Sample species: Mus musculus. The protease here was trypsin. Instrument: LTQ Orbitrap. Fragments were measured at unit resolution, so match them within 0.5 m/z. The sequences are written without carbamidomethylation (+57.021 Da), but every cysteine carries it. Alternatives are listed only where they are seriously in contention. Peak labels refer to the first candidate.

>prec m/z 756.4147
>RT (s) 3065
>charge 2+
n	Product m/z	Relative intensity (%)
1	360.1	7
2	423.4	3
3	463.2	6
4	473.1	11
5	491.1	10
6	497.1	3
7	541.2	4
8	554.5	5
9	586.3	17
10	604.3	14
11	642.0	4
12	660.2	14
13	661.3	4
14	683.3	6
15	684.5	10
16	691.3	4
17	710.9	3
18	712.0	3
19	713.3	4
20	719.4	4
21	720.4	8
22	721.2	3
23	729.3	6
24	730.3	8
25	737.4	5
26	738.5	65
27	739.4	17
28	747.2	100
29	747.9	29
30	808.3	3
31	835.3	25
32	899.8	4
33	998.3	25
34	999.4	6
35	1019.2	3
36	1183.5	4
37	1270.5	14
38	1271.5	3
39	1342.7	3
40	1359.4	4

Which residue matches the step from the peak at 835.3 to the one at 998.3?
With a residue mass of 163.1, tyrosine (Y) matches the gap of 163.0.

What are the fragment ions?
y(5) at 604.3 | y(6) at 691.3 | y(8) at 835.3 | y(9) at 998.3 | y(11) at 1183.5 | y(12) at 1270.5 | y(5)-18 at 586.3 | y(7)-18 at 730.3 | y(13)-18(2+) at 683.3 | b(5)-17 at 497.1 | b(6)-17 at 660.2 | y(9)-18(2+) or y(9)-17(2+) at 491.1 | precursor-18(2+) at 747.2 | b(6)-17 M+1 at 661.3 | y(9) M+1 at 999.4 | y(12) M+1 at 1271.5

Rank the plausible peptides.
QISGQYSGSPQLLK[Label:13C(6)]
Certainty: 99%
Could also be: nothing close

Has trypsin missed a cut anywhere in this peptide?
No site was missed.

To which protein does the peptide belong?
Dedicator of cytokinesis protein 7 (Dock7, Q8R1A4), residues 22 to 35.